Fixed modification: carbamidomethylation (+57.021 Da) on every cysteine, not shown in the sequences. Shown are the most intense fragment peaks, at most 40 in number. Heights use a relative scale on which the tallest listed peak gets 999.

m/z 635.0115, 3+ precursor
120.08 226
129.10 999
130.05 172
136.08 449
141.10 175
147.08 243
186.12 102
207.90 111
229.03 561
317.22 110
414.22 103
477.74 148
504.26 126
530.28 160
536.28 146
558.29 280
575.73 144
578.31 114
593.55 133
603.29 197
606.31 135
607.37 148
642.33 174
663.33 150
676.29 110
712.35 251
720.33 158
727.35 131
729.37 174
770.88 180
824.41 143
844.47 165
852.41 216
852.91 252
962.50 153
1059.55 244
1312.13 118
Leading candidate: KGRVFANAPDSACVIGLK - 60%
Precursor neutral mass: 1902.013 Da
Peaks accounted for:
  120.08 imm F
  129.10 y1-H2O
  186.12 b2
  317.22 y3
  414.22 b8-NH3^2+
  530.28 y10^2+
  844.47 b8
  962.50 y9
  1059.55 y10

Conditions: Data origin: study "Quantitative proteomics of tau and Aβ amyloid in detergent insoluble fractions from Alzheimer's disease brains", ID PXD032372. Material from Homo sapiens was analysed. Conditions of this sample: material: frontal cortex; clinical group: Alzheimer's disease. Digested with Lys-N. Instrument = Orbitrap Eclipse; fragmentation = HCD.